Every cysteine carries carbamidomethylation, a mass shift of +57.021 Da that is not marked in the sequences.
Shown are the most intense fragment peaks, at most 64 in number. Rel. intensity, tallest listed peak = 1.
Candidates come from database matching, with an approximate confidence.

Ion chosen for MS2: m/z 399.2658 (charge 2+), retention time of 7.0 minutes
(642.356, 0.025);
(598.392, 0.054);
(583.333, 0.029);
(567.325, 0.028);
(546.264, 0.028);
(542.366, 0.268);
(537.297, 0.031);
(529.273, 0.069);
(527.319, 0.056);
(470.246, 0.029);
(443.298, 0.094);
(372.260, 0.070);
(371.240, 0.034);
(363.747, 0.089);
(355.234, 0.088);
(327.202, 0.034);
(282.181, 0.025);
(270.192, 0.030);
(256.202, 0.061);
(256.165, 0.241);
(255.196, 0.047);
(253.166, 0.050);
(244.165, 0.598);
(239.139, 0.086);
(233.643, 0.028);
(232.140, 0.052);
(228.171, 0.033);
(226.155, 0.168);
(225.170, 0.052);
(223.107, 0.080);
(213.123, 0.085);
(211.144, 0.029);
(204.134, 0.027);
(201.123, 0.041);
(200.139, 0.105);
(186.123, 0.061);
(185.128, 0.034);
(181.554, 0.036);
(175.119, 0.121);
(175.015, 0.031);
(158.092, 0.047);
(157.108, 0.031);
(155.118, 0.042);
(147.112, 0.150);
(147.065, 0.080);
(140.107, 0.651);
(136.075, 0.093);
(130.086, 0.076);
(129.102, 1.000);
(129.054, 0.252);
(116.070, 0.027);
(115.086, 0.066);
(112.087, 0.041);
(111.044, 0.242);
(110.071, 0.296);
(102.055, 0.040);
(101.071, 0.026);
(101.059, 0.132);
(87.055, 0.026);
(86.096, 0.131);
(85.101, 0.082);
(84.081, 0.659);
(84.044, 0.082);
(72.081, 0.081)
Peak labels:
y1-H2O 129.102
immonium K-NH3 84.081
y2 244.165
b2 226.155
y1 147.112
y3-NH3 355.234
immonium V 72.081
y1-NH3 130.086
y3 372.260
b3 327.202
Putative peptide: PKTVKPK (tentative) / AIQLKPK (doubtful)
More than one peptide fits the precursor and some of the fragments.
Precursor neutral mass: 796.517 Da

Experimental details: Species listed for the study: Escherichia coli and Homo sapiens. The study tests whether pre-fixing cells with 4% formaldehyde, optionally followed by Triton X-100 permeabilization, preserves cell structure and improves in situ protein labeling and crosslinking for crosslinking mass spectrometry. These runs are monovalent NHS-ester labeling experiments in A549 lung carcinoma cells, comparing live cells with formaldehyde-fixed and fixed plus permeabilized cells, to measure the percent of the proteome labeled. Recorded for this sample: strain: A549; material: cells; treatment: 4% formaldehyde fixation; dose: 1 mM labeling reagent; time: 30 min labeling; medium: Ham's F-12K with 10% FBS. The peptides come from proteins digested with trypsin. Acquisition details: instrument Orbitrap Eclipse, fragmentation HCD.